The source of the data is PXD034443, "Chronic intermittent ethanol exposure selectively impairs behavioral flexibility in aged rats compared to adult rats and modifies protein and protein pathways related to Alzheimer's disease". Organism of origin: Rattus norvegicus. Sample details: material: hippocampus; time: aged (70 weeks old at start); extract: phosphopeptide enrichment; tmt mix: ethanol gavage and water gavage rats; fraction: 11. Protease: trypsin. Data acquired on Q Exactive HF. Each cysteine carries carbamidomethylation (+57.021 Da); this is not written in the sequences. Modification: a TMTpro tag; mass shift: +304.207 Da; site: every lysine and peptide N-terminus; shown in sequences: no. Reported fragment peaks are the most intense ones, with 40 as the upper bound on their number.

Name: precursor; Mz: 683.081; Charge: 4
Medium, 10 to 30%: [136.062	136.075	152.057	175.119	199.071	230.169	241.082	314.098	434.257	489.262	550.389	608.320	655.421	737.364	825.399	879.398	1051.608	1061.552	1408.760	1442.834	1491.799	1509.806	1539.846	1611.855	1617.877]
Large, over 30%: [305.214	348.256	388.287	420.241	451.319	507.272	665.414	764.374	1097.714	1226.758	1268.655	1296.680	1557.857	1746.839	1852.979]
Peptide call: ESSES[+79.9663]TNTTIEDEDTKVR
Estimated confidence: 55%
Could also be: ESSEST[+79.9663]NTTIEDEDTKVR 15%; ESSESTNT[+79.9663]TIEDEDTKVR 5%; ESSESTNTT[+79.9663]IEDEDTKVR 5%
The site of the modification is ambiguous.
Protein match: Calcium/calmodulin-dependent protein kinase type II subunit alpha (Camk2a, P11275); Protein positions: 329-346; Precursor neutral mass: 2728.295 Da
Fragment matches (top candidate): 175.119 [y1], 305.214 [tag ion], 434.257 [b1], 608.320 [b3], 737.364 [b4], 1051.608 [y6], 1408.760 [y9], 1491.799 [y10-H2O], 1509.806 [y10]